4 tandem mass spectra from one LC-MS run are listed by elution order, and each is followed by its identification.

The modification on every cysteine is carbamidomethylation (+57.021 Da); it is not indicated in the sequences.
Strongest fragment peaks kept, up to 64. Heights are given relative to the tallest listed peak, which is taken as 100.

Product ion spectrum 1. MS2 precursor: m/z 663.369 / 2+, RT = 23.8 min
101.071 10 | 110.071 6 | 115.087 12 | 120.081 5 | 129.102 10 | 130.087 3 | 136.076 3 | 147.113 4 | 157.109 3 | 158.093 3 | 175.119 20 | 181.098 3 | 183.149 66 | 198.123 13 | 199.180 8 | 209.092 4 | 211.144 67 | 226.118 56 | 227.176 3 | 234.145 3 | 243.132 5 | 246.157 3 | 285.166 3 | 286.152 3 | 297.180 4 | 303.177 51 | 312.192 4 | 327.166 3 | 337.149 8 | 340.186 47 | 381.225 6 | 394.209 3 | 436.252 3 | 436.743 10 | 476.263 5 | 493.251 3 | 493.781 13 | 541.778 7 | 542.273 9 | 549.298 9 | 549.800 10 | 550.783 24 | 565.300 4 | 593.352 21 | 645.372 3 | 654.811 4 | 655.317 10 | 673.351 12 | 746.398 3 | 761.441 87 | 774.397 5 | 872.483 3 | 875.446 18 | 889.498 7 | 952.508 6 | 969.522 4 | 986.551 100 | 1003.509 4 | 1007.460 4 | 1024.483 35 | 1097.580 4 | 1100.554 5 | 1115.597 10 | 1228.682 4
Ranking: {"PLEPQPAPHLAR": "confident"}
Peak assignments:
* 175.119 = y1
* 246.157 = y2
* 593.352 = y5
* 761.441 = y7
* 381.225 = y7 2+
* 889.498 = y8
* 986.551 = y9
* 493.781 = y9 2+
* 1115.597 = y10
* 1228.682 = y11
* 211.144 = b2
* 340.186 = b3
* 565.300 = b5
* 157.109 = y1-H2O
* 158.093 = y1-NH3
* 436.743 = y8-NH3 2+
* 969.522 = y9-NH3
* 1097.580 = y10-H2O
* 549.298 = y10-H2O 2+
* 183.149 = a2
* 312.192 = a3
* 198.123 = PQ-CO internal
* 226.118 = PQ internal
* 243.132 = LE internal
* 394.209 = PQPA internal
* 101.071 = imm Q
* 110.071 = imm H
* 549.800 = y10-H2O 2+ 13C

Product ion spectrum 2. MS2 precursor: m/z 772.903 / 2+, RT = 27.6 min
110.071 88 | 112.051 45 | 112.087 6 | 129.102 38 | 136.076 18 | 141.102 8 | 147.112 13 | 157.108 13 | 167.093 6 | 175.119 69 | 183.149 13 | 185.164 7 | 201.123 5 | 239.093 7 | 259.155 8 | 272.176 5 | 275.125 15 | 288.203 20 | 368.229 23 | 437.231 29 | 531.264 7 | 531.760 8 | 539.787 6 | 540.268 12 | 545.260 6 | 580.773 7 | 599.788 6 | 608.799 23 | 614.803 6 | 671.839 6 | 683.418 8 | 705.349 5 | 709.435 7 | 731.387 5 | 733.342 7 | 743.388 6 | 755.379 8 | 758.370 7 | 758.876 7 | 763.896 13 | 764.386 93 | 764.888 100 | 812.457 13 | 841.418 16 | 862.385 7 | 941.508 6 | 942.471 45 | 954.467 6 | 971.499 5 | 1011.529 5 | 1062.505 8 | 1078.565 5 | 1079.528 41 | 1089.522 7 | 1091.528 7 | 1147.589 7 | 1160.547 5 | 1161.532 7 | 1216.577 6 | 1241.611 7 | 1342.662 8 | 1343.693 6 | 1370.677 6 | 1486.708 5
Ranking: {"RFYHEELNAPIR": "confident"}
Peak assignments:
* 175.119 = y1
* 288.203 = y2
* 683.418 = y6
* 812.457 = y7
* 941.508 = y8
* 1078.565 = y9
* 539.787 = y9 2+
* 1241.611 = y10
* 733.342 = b5
* 862.385 = b6
* 1089.522 = b8
* 545.260 = b8 2+
* 1160.547 = b9
* 580.773 = b9 2+
* 1370.677 = b11
* 157.108 = y1-H2O
* 368.229 = y3-NH3
* 531.264 = y9-NH3 2+
* 705.349 = a5
* 763.896 = parent-H2O 2+
* 764.386 = parent-NH3 2+
* 110.071 = imm H
* 112.087 = imm R-NH3
* 136.076 = imm Y
* 764.888 = parent-NH3 2+ 13C

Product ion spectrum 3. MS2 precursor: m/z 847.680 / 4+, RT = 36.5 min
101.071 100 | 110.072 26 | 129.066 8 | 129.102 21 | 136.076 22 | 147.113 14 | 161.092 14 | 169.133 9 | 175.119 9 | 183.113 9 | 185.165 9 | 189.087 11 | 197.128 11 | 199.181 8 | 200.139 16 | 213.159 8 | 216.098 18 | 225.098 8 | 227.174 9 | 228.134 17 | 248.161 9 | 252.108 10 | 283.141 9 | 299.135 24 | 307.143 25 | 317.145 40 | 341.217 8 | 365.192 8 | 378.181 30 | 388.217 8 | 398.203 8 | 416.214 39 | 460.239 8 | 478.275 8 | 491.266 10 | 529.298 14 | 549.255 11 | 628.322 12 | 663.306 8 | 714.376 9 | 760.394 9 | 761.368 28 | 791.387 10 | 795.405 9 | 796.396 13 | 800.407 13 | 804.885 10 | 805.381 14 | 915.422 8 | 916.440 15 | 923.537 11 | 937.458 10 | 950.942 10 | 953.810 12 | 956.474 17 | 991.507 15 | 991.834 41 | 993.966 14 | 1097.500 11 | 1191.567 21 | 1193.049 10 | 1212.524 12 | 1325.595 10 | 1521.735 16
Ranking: {"TSQVIILNHPGQISAGYSPVIDCHTAHIACK": "confident"}
Peak assignments:
* 147.113 = y1
* 307.143 = y2
* 378.181 = y3
* 491.266 = y4
* 628.322 = y5
* 800.407 = y7
* 937.458 = y8
* 1097.500 = y9
* 549.255 = y9 2+
* 1212.524 = y10
* 1325.595 = y11
* 663.306 = y11 2+
* 1521.735 = y13
* 761.368 = y13 2+
* 804.885 = y14 2+
* 993.966 = y18 2+
* 1191.567 = y22 2+
* 953.810 = y26 3+
* 991.507 = y27 3+
* 189.087 = b2
* 317.145 = b3
* 416.214 = b4
* 529.298 = b5
* 129.102 = y1-H2O
* 299.135 = b3-H2O
* 398.203 = b4-H2O
* 161.092 = a2
* 388.217 = a4
* 129.066 = AG internal
* 169.133 = PV-CO internal
* 185.165 = VI-CO internal
* 197.128 = PV internal
* 199.181 = II-CO internal
* 200.139 = QV-CO internal
* 213.159 = VI internal
* 216.098 = SQ internal
* 227.174 = II internal
* 228.134 = QV internal
* 252.108 = NH internal
* 283.141 = PGQ internal
* 341.217 = QVI internal
* 365.192 = LNH internal
* 478.275 = ILNH internal
* 101.071 = imm Q
* 110.072 = imm H
* 136.076 = imm Y
* 805.381 = y14 2+ 13C
* 991.834 = y27 3+ 13C

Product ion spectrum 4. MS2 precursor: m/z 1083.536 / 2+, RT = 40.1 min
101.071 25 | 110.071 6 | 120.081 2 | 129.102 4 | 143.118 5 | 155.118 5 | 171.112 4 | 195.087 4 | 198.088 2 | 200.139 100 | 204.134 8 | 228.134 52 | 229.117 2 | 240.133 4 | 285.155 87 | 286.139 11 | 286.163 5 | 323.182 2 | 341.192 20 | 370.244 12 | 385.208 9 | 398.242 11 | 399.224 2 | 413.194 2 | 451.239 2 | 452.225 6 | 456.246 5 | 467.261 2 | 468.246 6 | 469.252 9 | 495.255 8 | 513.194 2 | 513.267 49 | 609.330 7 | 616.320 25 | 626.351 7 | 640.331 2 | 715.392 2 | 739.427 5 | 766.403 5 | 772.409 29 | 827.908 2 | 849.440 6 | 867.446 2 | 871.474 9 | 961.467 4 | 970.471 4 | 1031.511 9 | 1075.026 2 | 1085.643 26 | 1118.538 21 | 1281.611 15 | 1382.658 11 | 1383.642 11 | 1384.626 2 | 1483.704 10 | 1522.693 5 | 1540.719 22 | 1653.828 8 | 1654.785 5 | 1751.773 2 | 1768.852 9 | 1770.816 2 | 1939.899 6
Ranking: {"(carb)-AIGIDLGTTYSCVGVFQHGK": "confident"}
Peak assignments:
* 204.134 = y2
* 341.192 = y3
* 469.252 = y4
* 616.320 = y5
* 715.392 = y6
* 772.409 = y7
* 871.474 = y8
* 1031.511 = y9
* 1118.538 = y10
* 1281.611 = y11
* 1382.658 = y12
* 1483.704 = y13
* 1540.719 = y14
* 1653.828 = y15
* 1768.852 = y16
* 228.134 = b2
* 285.155 = b3
* 398.242 = b4
* 513.267 = b5
* 626.351 = b6
* 129.102 = y1-H2O
* 323.182 = y3-H2O
* 451.239 = y4-H2O
* 452.225 = y4-NH3
* 1522.693 = y14-H2O
* 961.467 = y18-NH3 2+
* 495.255 = b5-H2O
* 766.403 = b8-H2O
* 867.446 = b9-H2O
* 200.139 = a2
* 370.244 = a4
* 1075.026 = parent-NH3 2+
* 143.118 = IG-CO internal
* 171.112 = IG internal
* 195.087 = HG internal
* 229.117 = ID internal
* 286.139 = GID internal
* 399.224 = IGID internal
* 413.194 = FQH internal
* 101.071 = imm Q
* 110.071 = imm H
* 120.081 = imm F

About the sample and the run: Species sampled: Homo sapiens. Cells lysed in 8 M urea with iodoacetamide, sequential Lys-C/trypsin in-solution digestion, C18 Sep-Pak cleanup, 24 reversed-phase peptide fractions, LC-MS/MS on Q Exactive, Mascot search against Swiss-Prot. Sample conditions: run type: fraction series; strain: MHCC97H; material: cells; health: hepatocellular carcinoma; method: Q Exactive, data-dependent LC-MS/MS. Ions fragmented via HCD.